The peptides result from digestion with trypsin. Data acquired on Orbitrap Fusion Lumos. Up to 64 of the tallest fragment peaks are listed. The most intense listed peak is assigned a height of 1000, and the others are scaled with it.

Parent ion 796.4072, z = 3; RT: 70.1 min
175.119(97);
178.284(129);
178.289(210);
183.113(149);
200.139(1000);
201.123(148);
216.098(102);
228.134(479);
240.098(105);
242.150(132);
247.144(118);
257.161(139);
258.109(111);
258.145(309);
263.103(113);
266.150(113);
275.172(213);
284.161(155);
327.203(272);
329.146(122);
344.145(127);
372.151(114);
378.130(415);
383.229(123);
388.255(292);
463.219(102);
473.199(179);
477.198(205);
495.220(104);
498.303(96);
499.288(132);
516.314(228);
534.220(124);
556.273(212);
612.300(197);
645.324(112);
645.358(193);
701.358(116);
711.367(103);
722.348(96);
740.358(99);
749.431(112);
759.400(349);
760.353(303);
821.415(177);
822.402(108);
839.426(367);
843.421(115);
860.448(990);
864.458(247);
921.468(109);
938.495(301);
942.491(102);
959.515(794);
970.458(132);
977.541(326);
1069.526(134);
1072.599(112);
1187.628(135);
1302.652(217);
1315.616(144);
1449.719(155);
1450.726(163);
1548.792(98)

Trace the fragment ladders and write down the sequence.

Taking the precursor at m/z 796.4072 with its charge of 3+, we get a neutral mass of 2386.200 Da.

For the y series, read from the C-terminus and start from water plus a proton (19.018):
y2 275.172: +256.154 = a gap that may be K + Q (this step gives no order)
y3 388.255: +113.083 = L/I
y4 516.314: +128.059 = Q
y5 645.358: +129.044 = E
y6 759.400: +114.042 = N
y7 860.448: +101.048 = T
y8 959.515: +99.067 = V
y9 1072.599: +113.084 = L/I
y10 1187.628: +115.029 = D
y11 1302.652: +115.024 = D
y12 1449.719: +147.067 = F
y13 1548.792: +99.073 = V
From the last y ion up to MH+: 838.42 = a gap that this step does not resolve

We read the b series from the N-terminus, starting from a proton (1.007):
b2 228.134: +227.127 = a gap that may be A + R, or L/I + N, or Q + V (this step gives no order)
b3 327.203: +99.069 = V
b5 556.273: +229.070 = a gap that may be D + N (this step gives no order)
b7 740.358: +184.085 = a gap that may be P + S (this step gives no order)
b8 839.426: +99.068 = V
b9 938.495: +99.069 = V
b? 1315.616: +377.121 = a gap that this step does not resolve

These steps get as far as <227.127>V<229.070><184.085>VVFDDLVTNEQL<256.154>, leaving the gaps open. L is written for L/I.

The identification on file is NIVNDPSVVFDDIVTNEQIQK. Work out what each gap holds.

The gap of 227.127 is NI, calculated 227.127.
The gap of 229.070 is ND, calculated 229.070.
The gap of 184.085 is PS, calculated 184.085.
The gap of 256.154 is QK, calculated 256.154.
The whole peptide comes to 2386.202 Da, against 2386.200 measured.

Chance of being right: 99%
Fragment annotation: {"275.172": "y2+", "388.255": "y3+", "516.314": "y4+", "645.358": "y5+", "759.400": "y6+", "860.448": "y7+", "959.515": "y8+", "1072.599": "y9+", "1187.628": "y10+", "1302.652": "y11+", "1449.719": "y12+", "1548.792": "y13+", "228.134": "b2+", "327.203": "b3+", "556.273": "b5+", "740.358": "b7+", "839.426": "b8+", "938.495": "b9+", "1315.616": "b12+", "257.161": "y2-H2O+", "258.145": "y2-NH3+", "498.303": "y4-H2O+", "499.288": "y4-NH3+", "843.421": "y7-NH3+", "942.491": "y8-NH3+", "722.348": "b7-H2O+", "821.415": "b8-H2O+", "822.402": "b8-NH3+", "921.468": "b9-NH3+", "200.139": "a2+", "183.113": "int VT-H2O", "201.123": "int VT", "216.098": "int TN", "240.098": "int EQ-H2O", "242.150": "int QI", "247.144": "int VF", "258.109": "int EQ", "263.103": "int FD", "266.150": "int PSV-H2O", "284.161": "int PSV", "329.146": "int VND", "344.145": "int DDI", "372.151": "int NEQ", "378.130": "int FDD", "383.229": "int PSVV", "473.199": "int TNEQ", "477.198": "int VFDD", "645.324": "int PSVVFD", "1450.726": "y12+ isotope"}